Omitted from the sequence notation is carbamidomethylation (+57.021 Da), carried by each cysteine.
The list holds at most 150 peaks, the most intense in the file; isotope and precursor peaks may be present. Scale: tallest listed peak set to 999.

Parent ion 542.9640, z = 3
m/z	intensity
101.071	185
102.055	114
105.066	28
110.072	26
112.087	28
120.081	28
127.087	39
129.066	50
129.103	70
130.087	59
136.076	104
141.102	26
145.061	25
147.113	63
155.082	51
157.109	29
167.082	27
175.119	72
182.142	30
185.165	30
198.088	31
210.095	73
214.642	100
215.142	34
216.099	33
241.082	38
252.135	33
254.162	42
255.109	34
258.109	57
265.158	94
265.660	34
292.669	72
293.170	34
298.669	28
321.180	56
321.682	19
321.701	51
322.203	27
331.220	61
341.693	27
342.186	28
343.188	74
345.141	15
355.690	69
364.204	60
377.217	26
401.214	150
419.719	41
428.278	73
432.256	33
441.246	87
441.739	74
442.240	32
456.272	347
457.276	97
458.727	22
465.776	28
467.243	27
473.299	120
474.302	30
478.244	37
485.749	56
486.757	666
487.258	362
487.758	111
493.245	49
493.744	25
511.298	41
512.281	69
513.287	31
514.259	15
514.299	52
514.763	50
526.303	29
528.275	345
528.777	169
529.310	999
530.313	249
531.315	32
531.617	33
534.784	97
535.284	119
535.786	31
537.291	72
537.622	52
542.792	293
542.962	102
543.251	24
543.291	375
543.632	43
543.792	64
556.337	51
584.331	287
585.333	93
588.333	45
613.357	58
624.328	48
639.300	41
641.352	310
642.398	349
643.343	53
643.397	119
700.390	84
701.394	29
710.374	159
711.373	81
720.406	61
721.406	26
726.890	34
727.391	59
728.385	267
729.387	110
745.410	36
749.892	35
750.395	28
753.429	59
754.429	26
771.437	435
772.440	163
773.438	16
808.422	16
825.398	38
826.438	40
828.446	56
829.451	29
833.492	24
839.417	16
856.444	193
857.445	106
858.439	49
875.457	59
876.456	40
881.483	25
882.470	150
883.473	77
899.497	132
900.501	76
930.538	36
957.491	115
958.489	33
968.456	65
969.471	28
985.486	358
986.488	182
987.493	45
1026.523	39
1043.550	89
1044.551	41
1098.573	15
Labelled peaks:
147.113 y1 +K
432.256 y3 +RE
529.310 y4 +P
265.158 y4²⁺
642.398 y5 +L
321.701 y5²⁺
771.437 y6 +E
899.497 y7 +Q
1043.550 y9 +GS
343.188 b2 +RW
456.272 b3 +L
584.331 b4 +Q
292.669 b4²⁺
641.352 b5 +G
321.180 b5²⁺
728.385 b6 +S
856.444 b7 +Q
985.486 b8 +E
493.245 b8²⁺
1098.573 b9 +L
129.103 y1-H2O
130.087 y1-NH3
511.298 y4-H2O
512.281 y4-NH3
753.429 y6-H2O
377.217 y6-H2O²⁺
881.483 y7-H2O
882.470 y7-NH3
441.246 y7-H2O²⁺
441.739 y7-NH3²⁺
1026.523 y9-NH3
726.890 y12-H2O²⁺
624.328 b5-NH3
710.374 b6-H2O
355.690 b6-H2O²⁺
839.417 b7-NH3
419.719 b7-H2O²⁺
968.456 b8-NH3
428.278 a3
556.337 a4
613.357 a5
700.390 a6
828.446 a7
957.491 a8
537.291 p-NH3³⁺
542.962 p³⁺
145.061 internal GS
198.088 internal SQ-H2O
216.099 internal SQ
254.162 internal PR
258.109 internal QE
345.141 internal SQE
101.071 imm. Q
102.055 imm. E
112.087 imm. R-NH3
265.660 y4²⁺ isotope
293.170 b4²⁺ isotope
321.682 b5²⁺ isotope
322.203 y5²⁺ isotope
442.240 y7-NH3²⁺ isotope
457.276 b3 isotope
493.744 b8²⁺ isotope
513.287 y4-NH3 isotope
530.313 y4 isotope
531.315 y4 2nd isotope
537.622 p-NH3³⁺ isotope
585.333 b4 isotope
643.397 y5 isotope
701.394 a6 isotope
711.373 b6-H2O isotope
727.391 y12-H2O²⁺ isotope
729.387 b6 isotope
754.429 y6-H2O isotope
772.440 y6 isotope
773.438 y6 2nd isotope
829.451 a7 isotope
857.445 b7 isotope
883.473 y7-NH3 isotope
900.501 y7 isotope
958.489 a8 isotope
986.488 b8 isotope
987.493 b8 2nd isotope
1044.551 y9 isotope
Top hit: RWLQGSQELPREK (prob. 0.99)
Modified residues: none; Formula: C71H115N23O21; Theoretical neutral mass: 1625.8638 Da; Observed mass: 1625.870 Da

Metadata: Source organism: Homo sapiens. Sample conditions: material: stimulated saliva; extract: LysC and trypsin digest; method: nano-LC C18 reversed phase, Q Exactive HF, top12 DDA HCD. Precursors were fragmented using HCD.